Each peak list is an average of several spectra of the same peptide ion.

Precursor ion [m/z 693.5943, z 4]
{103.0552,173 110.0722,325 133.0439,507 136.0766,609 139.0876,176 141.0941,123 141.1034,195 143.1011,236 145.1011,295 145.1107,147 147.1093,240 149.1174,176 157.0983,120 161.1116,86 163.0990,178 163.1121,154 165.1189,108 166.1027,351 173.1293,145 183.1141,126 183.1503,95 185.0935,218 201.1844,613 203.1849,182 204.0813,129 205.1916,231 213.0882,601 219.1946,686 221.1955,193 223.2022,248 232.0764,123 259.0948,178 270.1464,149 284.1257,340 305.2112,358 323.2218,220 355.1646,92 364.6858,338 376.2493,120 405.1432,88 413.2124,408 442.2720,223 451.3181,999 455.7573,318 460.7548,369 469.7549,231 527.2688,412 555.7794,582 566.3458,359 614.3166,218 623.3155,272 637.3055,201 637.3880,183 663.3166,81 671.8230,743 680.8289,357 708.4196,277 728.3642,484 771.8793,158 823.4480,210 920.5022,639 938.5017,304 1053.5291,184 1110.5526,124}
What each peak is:
  110.0722 imm. H
  133.0439 imm. C(cam)
  136.0766 imm. Y
  185.0935 internal-PD-CO
  204.0813 internal-C[+57.0215]A-CO
  213.0882 internal-PD
  232.0764 internal-C[+57.0215]A
  284.1257 internal-PDA
  305.2112 cleaved tag
  355.1646 internal-PDAA
  364.6858 b4^2
  413.2124 b5^2
  442.2720 b1
  451.3181 y1
  460.7548 y6^2
  469.7549 b6^2
  527.2688 b7^2
  555.7794 b8^2
  566.3458 y2
  614.3166 b3
  637.3055 b9^2
  637.3880 y3
  671.8230 b10-H2O^2
  680.8289 b10^2
  708.4196 y4
  728.3642 b4
  823.4480 y5
  920.5022 y6
  938.5017 b6
  1053.5291 b7
  1110.5526 b8
Top candidate: [+304.2054]-HGDNPLN[+0.9840]GYSIC[+57.0215]AFPDAADK[+304.2054], probability 99%
Mods: an iTRAQ 8-plex tag on the N-terminus, deamidation on N7, carbamidomethylation on C12 and an iTRAQ 8-plex tag on K20; Share of listed intensity explained: 62%; Backbone bonds with an ion: 15 of 19; Protein: Protein/nucleic acid deglycase 1 (hchA, P31658); Position in protein: 196-215; Stretches of unproven order: G2-D3, I11-F14

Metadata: Taxonomy: Escherichia coli. Fragmentation used: HCD.